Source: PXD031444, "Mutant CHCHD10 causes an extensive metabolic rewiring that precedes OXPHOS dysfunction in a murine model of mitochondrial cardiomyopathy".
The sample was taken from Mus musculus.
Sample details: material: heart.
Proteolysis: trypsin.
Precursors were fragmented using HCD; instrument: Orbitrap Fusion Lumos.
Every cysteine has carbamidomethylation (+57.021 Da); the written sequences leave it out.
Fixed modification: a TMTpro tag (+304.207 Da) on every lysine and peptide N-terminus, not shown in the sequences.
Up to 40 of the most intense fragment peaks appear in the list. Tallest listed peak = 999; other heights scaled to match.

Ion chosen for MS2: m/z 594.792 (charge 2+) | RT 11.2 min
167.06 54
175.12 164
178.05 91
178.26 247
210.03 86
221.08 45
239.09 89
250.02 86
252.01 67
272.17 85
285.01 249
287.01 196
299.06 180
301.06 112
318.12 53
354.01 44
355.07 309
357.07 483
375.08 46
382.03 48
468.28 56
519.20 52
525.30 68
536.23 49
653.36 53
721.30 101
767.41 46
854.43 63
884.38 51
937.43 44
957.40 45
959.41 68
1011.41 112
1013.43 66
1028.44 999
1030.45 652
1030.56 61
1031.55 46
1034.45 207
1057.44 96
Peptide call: YGQGGSCR
Probability: 90%
Modifications: only the fixed ones
Chemical formula: C42[13C]7H78N14[15N]2O16S
Monoisotopic mass: 1187.5678 Da
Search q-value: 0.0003
Source protein: Secernin-2 (Scrn2, Q8VCA8)
Residues: 142-149
Species: Mus musculus
Peaks accounted for:
175.12  y1
721.30  y7
525.30  b2
854.43  b6
468.28  b1
318.12  y2-NH3
653.36  b3
519.20  y5-NH3
536.23  y5
767.41  b5